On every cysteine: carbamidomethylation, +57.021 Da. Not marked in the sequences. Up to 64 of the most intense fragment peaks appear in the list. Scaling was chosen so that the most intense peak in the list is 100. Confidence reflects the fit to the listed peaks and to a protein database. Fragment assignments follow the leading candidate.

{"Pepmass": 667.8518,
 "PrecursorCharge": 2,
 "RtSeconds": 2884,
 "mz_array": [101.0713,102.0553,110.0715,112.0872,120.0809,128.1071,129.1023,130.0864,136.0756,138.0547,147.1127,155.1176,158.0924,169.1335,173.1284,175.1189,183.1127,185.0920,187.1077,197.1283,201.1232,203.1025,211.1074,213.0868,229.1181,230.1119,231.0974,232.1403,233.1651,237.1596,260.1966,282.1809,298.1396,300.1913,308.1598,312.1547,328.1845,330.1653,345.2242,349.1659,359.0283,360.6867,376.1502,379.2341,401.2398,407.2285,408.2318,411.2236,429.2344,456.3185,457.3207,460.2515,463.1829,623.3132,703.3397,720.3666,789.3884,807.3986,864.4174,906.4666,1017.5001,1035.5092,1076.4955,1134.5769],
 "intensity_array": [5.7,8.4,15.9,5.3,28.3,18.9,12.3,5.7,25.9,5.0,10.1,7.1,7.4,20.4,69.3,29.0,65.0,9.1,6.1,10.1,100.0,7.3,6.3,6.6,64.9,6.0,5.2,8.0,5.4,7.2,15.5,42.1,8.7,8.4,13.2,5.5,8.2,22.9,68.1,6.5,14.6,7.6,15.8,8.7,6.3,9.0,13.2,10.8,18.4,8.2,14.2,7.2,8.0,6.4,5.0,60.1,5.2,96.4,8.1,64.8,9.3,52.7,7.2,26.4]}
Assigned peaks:
175.12: y(1)+
232.14: y(2)+
345.22: y(3)+
460.25: y(4)+
623.31: y(5)+
720.37: y(6)+
360.69: y(6)++
807.40: y(7)+
906.47: y(8)+
1035.51: y(9)+
1134.58: y(10)+
201.12: b(2)+
300.19: b(3)+
429.23: b(4)+
158.09: y(1)-NH3+
703.34: y(6)-NH3+
789.39: y(7)-H2O+
1017.50: y(9)-H2O+
183.11: b(2)-H2O+
282.18: b(3)-H2O+
411.22: b(4)-H2O+
173.13: a(2)+
401.24: a(4)+
185.09: SP internal
187.11: VS internal
211.11: VE-H2O internal
229.12: VE internal
312.15: TVE-H2O internal
328.18: VEV internal
330.17: TVE internal
376.15: PYD internal
463.18: SPYD internal
102.06: imm. E
112.09: imm. R-NH3
136.08: imm. Y
Hits:
* VTVEVSPYDLGR (prob. 99%)
PTMs: none; Molecular formula: C59H95N15O20; Error: +0.9 ppm; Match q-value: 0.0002; Protein's organism: Synechococcus elongatus; Precursor neutral mass: 1333.689 Da

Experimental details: Sample: Synechococcus elongatus PCC 7942 = FACHB-805. Conditions of this sample: strain: PCC 7942; material: isolated thylakoid membranes; genotype: wild type; medium: BG11; treatment: growth light (40 µmol photons m-2 s-1); time: 14 days. The proteins underwent trypsin digestion. Acquired on Q Exactive.